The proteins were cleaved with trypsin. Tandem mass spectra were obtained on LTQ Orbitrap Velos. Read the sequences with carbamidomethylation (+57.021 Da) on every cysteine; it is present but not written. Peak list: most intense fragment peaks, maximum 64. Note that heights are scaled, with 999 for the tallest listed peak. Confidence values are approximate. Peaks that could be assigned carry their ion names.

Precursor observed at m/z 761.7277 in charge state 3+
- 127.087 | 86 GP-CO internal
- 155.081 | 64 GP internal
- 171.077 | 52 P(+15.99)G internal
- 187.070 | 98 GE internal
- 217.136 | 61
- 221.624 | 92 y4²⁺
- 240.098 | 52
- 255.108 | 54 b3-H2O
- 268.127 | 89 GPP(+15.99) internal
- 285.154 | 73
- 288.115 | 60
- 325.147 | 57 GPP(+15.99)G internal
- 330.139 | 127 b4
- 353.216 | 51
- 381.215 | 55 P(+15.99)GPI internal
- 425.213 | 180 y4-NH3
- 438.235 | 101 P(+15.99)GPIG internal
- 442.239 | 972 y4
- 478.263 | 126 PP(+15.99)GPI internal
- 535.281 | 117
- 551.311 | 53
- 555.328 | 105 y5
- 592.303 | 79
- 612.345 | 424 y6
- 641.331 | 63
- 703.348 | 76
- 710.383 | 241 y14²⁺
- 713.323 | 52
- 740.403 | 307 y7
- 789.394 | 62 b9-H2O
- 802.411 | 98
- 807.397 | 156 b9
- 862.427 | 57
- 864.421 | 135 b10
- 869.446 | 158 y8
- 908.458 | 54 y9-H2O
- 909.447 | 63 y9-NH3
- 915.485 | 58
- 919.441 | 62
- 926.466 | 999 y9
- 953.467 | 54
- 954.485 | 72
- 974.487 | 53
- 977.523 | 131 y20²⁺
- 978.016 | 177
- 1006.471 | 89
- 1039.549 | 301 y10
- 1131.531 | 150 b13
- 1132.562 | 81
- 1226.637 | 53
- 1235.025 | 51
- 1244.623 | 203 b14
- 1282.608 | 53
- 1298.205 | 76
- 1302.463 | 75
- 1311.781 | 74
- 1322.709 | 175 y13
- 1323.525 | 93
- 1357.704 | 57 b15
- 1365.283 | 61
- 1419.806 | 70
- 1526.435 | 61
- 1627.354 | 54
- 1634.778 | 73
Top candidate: GSQGPP(+15.99)GPIGPP(+15.99)GLIGEQGIP(+15.99)GPR
Assignment confidence: 60%
Close rivals: something else (40%)